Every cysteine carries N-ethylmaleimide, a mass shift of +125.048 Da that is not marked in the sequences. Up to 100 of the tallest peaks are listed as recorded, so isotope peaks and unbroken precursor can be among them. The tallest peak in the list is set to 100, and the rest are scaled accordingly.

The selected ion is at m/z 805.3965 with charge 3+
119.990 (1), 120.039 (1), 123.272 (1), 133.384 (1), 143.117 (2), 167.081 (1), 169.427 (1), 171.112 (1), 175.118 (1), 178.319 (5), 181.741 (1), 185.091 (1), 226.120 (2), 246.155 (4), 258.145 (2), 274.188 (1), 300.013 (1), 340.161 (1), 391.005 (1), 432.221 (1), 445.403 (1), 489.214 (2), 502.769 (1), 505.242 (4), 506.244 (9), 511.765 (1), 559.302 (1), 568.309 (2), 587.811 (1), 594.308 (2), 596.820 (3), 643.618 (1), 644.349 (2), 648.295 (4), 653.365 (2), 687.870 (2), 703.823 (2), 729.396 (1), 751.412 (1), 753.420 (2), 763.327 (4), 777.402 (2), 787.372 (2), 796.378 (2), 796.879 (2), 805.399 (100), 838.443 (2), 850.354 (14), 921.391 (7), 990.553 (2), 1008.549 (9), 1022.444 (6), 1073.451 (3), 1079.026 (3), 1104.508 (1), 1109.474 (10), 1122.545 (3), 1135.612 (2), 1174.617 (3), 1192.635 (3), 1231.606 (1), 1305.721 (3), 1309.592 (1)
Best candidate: AVSPLREPASPSLSTASDSEADAR - 0.99
Modifications: none
Formula: C99H164N30O40
Monoisotopic mass: 2413.1721 Da
Precursor mass error: -1.8 ppm
Share of listed intensity explained: 77%
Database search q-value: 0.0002
Peaks accounted for: a2+ 143.117 | internal SP-H2O 167.081 | b2+ 171.112 | y1+ 175.118 | internal SP 185.091 | y2+ 246.155 | b3+ 258.145 | y4+ 432.221 | b12-H2O++ 587.811 | b12++ 596.820 | b13-H2O++ 644.349 | y6+ 648.295 | b13++ 653.365 | b14-H2O++ 687.870 | y14++ 703.823 | b7+ 753.420 | y7+ 763.327 | p+++ 805.399 | y8+ 850.354 | y9+ 921.391 | b10-H2O+ 990.553 | b10+ 1008.549 | y10+ 1022.444 | y21++ 1079.026 | y11+ 1109.474 | y22++ 1122.545 | b12-H2O+ 1174.617 | b12+ 1192.635 | b13+ 1305.721 | y13+ 1309.592

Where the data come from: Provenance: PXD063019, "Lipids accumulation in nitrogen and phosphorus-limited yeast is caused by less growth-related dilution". The study covers Yarrowia lipolytica and Rhodotorula toruloides. Sample conditions: strain: IFO0880; material: cells; method: label-free data-dependent acquisition, Orbitrap Fusion Lumos. Digested with trypsin. Precursors were fragmented using HCD.